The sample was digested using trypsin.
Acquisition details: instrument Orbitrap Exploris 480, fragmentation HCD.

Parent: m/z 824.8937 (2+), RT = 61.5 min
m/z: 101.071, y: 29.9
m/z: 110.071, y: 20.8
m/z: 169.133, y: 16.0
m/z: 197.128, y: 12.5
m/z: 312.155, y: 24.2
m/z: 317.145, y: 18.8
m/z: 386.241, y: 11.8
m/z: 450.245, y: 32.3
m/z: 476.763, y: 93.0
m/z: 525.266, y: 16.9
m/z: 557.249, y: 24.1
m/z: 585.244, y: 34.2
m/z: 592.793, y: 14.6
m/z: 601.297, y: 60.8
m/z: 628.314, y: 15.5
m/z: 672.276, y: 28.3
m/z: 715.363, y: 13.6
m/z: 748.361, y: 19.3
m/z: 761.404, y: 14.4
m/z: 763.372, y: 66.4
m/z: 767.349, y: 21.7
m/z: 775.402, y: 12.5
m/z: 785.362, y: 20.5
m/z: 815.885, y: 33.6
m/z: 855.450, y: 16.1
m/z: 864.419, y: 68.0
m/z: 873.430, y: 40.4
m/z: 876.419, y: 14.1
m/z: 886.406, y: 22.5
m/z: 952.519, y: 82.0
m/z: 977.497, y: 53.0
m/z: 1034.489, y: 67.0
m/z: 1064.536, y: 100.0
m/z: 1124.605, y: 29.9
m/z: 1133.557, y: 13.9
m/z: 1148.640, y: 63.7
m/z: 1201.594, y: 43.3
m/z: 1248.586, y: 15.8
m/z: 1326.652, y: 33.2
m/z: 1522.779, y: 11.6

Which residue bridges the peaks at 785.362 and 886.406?
Gap of 101.044 observed, consistent with residue mass 101.048 for threonine (T).

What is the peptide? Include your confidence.
TSQMHSITPTDFAGR (prob. 0.99)

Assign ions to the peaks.
Imm-Q	101.071
Imm-H	110.071
b3	317.145
y4	450.245
a5	557.249
b5	585.244
y11++	601.297
b6	672.276
y7	763.372
b7-H2O	767.349
b7	785.362
precursor-H2O++	815.885
y8	864.419
b8	886.406
y9	977.497
y10	1064.536
y11	1201.594
Likely also present: ANSEDVGTQFPEEAR (2+), giving y6 748.361, y7 876.419, y9 1034.489, y10 1133.557, y11 1248.586